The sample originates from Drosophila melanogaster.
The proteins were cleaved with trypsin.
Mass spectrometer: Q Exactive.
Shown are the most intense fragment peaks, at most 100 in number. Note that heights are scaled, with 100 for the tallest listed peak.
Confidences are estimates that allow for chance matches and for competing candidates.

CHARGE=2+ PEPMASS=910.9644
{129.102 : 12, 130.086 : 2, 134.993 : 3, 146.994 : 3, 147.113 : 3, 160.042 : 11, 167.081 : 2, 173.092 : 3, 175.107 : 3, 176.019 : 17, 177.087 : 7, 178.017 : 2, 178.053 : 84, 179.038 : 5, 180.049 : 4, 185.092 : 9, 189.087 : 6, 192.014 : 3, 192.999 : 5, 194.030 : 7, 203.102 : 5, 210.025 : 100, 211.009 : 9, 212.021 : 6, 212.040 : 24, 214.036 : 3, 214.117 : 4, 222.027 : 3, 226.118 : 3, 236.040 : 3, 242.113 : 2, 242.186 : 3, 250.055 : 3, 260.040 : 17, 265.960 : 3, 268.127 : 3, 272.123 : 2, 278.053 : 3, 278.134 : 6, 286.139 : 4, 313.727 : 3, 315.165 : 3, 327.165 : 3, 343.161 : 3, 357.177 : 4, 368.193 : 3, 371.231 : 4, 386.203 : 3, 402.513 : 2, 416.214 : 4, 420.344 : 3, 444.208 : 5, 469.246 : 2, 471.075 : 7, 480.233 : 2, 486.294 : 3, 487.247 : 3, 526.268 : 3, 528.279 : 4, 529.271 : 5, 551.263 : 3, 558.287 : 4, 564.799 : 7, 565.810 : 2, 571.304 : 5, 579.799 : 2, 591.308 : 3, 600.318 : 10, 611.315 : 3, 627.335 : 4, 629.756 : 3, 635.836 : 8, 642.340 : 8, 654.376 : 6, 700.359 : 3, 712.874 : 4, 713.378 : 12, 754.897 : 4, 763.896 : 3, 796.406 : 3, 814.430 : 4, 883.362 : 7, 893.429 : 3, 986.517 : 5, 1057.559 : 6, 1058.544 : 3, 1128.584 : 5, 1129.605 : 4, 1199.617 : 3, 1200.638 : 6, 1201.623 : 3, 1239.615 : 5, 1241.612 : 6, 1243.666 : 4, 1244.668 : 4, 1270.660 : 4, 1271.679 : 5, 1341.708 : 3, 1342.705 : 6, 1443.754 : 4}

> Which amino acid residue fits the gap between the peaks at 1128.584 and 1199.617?
They sit 71.033 apart, and that matches alanine (A) (residue mass 71.037).

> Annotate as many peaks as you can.
* 177.087 = y2 +SA
* 278.134 = y3 +T
* 480.233 = y5 +TT
* 551.263 = y6 +A
* 242.186 = b2 +LK
* 371.231 = b3 +E
* 571.304 = b5 +EA
* 642.340 = b6 +A
* 713.378 = b7 +A
* 814.430 = b8 +T
* 986.517 = b10 +TA
* 1057.559 = b11 +A
* 529.271 = b11 2+
* 1128.584 = b12 +A
* 564.799 = b12 2+
* 1199.617 = b13 +A
* 600.318 = b13 2+
* 1270.660 = b14 +A
* 635.836 = b14 2+
* 1341.708 = b15 +A
* 796.406 = b8-H2O
* 591.308 = b13-H2O 2+
* 712.874 = b16-H2O 2+
* 763.896 = b17-NH3 2+

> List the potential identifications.
LKEEAAATTAAAAAATTTSA
Estimated confidence: high, 99%